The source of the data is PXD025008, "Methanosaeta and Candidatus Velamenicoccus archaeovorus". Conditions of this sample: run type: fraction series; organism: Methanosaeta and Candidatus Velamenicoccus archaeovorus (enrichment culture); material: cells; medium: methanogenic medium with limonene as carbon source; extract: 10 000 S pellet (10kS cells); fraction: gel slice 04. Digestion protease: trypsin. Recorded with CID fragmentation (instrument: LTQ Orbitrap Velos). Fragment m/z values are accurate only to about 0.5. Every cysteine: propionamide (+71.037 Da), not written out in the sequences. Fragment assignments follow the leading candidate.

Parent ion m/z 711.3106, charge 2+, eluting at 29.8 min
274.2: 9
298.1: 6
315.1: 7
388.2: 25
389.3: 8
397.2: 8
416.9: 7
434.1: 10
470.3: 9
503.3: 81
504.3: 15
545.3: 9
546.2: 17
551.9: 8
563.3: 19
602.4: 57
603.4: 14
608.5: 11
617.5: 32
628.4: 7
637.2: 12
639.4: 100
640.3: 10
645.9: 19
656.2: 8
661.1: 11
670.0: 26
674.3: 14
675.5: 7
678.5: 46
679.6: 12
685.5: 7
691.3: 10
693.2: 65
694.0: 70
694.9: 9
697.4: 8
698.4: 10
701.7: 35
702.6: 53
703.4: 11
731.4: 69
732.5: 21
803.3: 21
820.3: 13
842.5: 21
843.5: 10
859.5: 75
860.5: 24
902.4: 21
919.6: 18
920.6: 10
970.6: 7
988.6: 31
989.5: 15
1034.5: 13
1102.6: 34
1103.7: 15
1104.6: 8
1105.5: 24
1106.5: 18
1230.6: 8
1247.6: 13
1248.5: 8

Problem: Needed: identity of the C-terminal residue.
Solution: Arginine (R)

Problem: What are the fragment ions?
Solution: 274.2 = y2, 388.2 = y3, 503.3 = y4, 602.4 = y5, 731.4 = y6, 859.5 = y7, 988.6 = y8, 1102.6 = y9, 551.9 = y9++, 617.5 = y10++, 645.9 = y11++, 434.1 = b4, 563.3 = b5, 691.3 = b6, 820.3 = b7, 1034.5 = b9, 1247.6 = b11, 842.5 = y7-NH3, 970.6 = y8-H2O, 545.3 = b5-H2O, 546.2 = b5-NH3, 674.3 = b6-NH3, 803.3 = b7-NH3, 902.4 = b8-NH3, 1230.6 = b11-NH3, 702.6 = p-H2O++, 389.3 = y3 iso1, 504.3 = y4 iso1, 603.4 = y5 iso1, 675.5 = b6-NH3 iso1, 732.5 = y6 iso1, 843.5 = y7-NH3 iso1, 860.5 = y7 iso1, 989.5 = y8 iso1, 1103.7 = y9 iso1, 1248.5 = b11 iso1

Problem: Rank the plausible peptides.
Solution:
1. MGMNEQEVDNVR, 99%

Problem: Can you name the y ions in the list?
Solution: y2, y3, y4, y5, y6, y7, y8, y9, y10 and y11.

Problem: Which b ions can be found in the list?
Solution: b4, b5, b6, b7, b9 and b11.

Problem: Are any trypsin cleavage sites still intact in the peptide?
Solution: No missed cleavages.

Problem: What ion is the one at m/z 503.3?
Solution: m/z: 503.3 | Ion: y4 | Description: the last 4 residues (DNVR), charge 1+